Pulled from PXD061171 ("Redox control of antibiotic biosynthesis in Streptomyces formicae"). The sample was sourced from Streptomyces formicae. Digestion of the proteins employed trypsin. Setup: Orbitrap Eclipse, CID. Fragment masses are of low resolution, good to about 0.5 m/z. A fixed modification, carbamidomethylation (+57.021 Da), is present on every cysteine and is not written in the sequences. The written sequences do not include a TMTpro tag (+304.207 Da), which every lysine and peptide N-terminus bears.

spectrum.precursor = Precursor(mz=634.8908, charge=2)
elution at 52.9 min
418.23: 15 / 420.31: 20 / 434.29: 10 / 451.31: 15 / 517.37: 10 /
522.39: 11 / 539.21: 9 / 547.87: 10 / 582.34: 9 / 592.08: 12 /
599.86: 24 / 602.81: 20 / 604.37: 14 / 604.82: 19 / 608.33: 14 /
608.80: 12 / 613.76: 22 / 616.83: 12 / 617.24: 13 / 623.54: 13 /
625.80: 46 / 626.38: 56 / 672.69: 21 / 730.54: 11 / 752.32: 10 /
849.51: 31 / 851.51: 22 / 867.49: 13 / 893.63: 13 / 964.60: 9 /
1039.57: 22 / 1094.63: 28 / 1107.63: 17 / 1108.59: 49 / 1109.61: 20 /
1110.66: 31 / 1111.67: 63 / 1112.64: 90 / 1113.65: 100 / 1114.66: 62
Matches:
1. LVNVHVQR | near certain, 98%
Mods: only the fixed ones
Monoisotopic mass: 1267.7685 Da
Precursor mass error: -1.2 ppm
Bond coverage: 5 of 7
Peak labels:
ion	m/z
precursor-H2O++	625.80
b5-H2O	849.51
b7	1094.63
y7	851.51
b1	418.23
b5	867.49
b4	730.54
b2	517.37
y6	752.32
y4	539.21